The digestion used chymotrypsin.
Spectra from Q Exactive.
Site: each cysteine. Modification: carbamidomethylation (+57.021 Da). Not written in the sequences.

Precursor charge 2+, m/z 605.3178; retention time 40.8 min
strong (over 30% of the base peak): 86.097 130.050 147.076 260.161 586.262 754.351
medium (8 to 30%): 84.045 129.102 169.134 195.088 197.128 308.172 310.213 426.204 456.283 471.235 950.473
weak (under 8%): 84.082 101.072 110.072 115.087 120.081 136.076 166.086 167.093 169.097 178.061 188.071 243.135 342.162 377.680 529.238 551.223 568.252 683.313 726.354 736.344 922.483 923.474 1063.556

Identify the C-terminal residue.
Glutamine (Q).

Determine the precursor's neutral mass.
The value is 1208.621 Da, the product of (m/z − 1.00728) and 2.

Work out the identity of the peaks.
147.076: y1
86.097: imm(L/I)
754.351: b7
260.161: y2
130.050: y1-NH3
586.262: b5
308.172: b3
195.088: b2
950.473: b9
197.128: PV internal
169.134: PV-CO internal
84.045: imm(Q-NH3)
456.283: y4
426.204: b8^2
310.213: PVI internal
471.235: b4
922.483: a9
110.072: imm(H)
101.072: imm(Q)
568.252: b5-H2O
726.354: a7
342.162: b6^2
377.680: b7^2
169.097: PA internal
243.135: y2-NH3
136.076: imm(Y)
683.313: b6
1063.556: b10
529.238: HLYD internal
167.093: a2
736.344: b7-H2O

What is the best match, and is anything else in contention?
1. GHLYDPAPVIQ 99%

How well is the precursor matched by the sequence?
Error in ppm: +1.7 (calculated m/z 605.3168).

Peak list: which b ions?
b2, b3, b4, b5, b6, b7, b8, b9 and b10.

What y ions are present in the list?
y1, y2 and y4.

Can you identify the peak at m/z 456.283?
m/z 456.283 is due to y4, that is, the last 4 residues (PVIQ), charge 1+.